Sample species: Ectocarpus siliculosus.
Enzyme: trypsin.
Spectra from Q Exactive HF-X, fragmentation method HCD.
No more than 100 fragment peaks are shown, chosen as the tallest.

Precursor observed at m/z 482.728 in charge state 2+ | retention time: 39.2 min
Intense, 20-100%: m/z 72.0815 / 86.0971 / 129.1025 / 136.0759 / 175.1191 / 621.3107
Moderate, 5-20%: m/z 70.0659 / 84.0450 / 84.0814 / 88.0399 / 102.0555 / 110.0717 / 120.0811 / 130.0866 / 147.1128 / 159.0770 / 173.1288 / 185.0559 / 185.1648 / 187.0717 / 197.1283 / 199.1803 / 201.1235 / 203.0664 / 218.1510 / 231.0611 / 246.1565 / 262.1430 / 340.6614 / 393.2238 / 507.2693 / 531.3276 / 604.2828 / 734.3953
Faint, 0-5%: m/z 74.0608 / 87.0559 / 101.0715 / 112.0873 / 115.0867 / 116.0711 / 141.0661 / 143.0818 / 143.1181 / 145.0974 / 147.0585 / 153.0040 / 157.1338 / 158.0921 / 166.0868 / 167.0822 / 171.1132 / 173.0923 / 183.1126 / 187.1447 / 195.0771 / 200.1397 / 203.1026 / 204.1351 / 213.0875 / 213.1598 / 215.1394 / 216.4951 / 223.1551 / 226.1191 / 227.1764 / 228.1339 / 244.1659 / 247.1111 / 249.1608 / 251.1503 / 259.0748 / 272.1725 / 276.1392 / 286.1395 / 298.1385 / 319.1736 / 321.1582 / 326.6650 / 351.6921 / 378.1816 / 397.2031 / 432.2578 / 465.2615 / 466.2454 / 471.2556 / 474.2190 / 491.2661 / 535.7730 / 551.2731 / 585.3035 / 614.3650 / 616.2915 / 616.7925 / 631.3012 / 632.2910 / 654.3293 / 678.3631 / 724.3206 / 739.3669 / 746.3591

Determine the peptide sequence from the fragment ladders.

Precursor m/z = 482.728, charge = 2+, neutral mass = 963.441 Da.

Here is the y series, read from the C-terminus and starting from water plus a proton (19.018):
y1 175.1191: +156.1013 = R
y2 246.1565: +71.0374 = A
y3 393.2238: +147.0673 = F
y4 507.2693: +114.0455 = N
y5 621.3107: +114.0414 = N
y6 734.3953: +113.0846 = L/I
From the final y ion to the full peptide (MH+): 230.05 = perhaps D + D

Sequence with mass gaps: (230.05 Da)LNNFAR. Read L as L or I.

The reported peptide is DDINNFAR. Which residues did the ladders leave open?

Gap 230.05 -> DD (230.054)
Calculated mass 963.441 Da; observed 963.441 Da.

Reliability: 99%
Fragment annotation: {"86.0971": "imm(L/I)", "87.0559": "imm(N)", "88.0399": "a1", "112.0873": "imm(R-NH3)", "120.0811": "imm(F)", "158.0921": "y1-NH3", "175.1191": "y1", "203.0664": "a2", "231.0611": "b2", "246.1565": "y2", "393.2238": "y3", "474.2190": "precursor-NH3²⁺", "507.2693": "y4", "604.2828": "y5-NH3", "621.3107": "y5", "734.3953": "y6"}